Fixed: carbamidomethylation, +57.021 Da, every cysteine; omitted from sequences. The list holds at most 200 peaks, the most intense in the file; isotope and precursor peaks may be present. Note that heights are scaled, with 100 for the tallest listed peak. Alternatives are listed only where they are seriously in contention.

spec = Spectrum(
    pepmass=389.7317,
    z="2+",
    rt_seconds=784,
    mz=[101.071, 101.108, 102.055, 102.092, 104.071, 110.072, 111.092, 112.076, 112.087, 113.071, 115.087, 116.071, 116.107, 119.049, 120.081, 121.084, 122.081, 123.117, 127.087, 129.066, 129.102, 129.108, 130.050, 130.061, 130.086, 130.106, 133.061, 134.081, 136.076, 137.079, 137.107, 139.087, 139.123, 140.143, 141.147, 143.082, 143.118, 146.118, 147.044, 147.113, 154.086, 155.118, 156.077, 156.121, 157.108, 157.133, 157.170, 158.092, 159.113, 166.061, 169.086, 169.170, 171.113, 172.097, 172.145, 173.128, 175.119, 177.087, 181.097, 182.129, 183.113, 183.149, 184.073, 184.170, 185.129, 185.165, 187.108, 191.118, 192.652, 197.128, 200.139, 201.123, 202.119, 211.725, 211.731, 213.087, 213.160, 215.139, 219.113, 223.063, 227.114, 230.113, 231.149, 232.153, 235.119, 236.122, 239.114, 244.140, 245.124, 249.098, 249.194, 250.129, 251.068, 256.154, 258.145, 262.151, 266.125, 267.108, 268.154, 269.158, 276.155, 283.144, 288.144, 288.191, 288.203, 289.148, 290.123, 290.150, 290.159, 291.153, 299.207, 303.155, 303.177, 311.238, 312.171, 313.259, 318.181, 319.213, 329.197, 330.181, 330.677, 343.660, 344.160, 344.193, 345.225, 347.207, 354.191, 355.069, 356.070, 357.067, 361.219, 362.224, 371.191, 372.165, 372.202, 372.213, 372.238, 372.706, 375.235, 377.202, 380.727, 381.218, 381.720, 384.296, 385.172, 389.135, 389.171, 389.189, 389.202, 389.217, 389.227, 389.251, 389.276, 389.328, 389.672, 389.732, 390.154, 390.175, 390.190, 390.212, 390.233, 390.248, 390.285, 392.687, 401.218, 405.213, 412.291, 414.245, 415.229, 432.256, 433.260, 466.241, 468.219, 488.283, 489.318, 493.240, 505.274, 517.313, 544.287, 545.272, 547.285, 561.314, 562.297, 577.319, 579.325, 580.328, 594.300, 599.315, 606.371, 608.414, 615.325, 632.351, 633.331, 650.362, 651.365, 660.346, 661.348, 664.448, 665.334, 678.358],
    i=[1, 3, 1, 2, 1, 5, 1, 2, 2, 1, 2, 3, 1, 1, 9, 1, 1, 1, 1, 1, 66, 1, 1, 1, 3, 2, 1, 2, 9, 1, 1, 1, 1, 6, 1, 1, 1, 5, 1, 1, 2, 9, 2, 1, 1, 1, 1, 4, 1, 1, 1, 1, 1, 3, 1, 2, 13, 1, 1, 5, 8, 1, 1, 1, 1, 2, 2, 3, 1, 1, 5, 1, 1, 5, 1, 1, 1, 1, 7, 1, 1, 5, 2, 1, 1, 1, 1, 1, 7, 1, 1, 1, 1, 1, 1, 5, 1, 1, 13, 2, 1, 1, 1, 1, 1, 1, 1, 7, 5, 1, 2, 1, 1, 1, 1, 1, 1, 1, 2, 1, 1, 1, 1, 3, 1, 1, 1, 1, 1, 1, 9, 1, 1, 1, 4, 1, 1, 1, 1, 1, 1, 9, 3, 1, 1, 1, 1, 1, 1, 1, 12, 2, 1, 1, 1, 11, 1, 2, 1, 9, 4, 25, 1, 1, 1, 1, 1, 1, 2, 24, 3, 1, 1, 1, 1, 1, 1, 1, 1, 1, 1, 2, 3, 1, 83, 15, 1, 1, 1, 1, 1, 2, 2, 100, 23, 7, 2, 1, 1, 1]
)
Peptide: KAFAVSR, confident, 99%
Theoretical neutral mass: 777.4497 Da
Mass error: -1.1 ppm
Observed mass: 777.449 Da
Order not shown by the fragments: none
Assigned peaks: a1 at 101.108 | Imm-R-NH3 at 112.087 | Imm-F at 120.081 | Imm-F isotope at 121.084 | int(AV-CO) at 143.118 | y1-H2O at 157.108 | y1-NH3 at 158.092 | int(VS-CO) at 159.113 | int(AV) at 171.113 | a2 at 172.145 | y1 at 175.119 | b2-H2O at 182.129 | b2-NH3 at 183.113 | int(VS) at 187.108 | int(AF-CO) at 191.118 | b2 at 200.139 | int(AF) at 219.113 | y2-H2O at 244.140 | y2-NH3 at 245.124 | int(AVS) at 258.145 | y2 at 262.151 | int(AFA) at 290.150 | int(AFA) isotope at 291.153 | int(FAV) at 318.181 | a3 at 319.213 | b3-H2O at 329.197 | b3-NH3 at 330.181 | y3-NH3 at 344.193 | b3 at 347.207 | y3 at 361.219 | y3 isotope at 362.224 | precursor-H2O++ at 380.727 | precursor-NH3++ at 381.218 | precursor-NH3++ isotope at 381.720 | int(AFAV) at 389.217 | precursor++ at 389.732 | b4-NH3 at 401.218 | int(FAVS) at 405.213 | y4-H2O at 414.245 | y4-NH3 at 415.229 | y4 at 432.256 | y4 isotope at 433.260 | a5 at 489.318 | b5 at 517.313 | y5-H2O at 561.314 | y5-NH3 at 562.297 | y5 at 579.325 | y5 isotope at 580.328 | y6-H2O at 632.351 | y6-NH3 at 633.331 | y6 at 650.362 | y6 isotope at 651.365

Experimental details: The sample: material: paint reconstruction (mock-up). Protease used: trypsin. Which fragmentation method? HCD.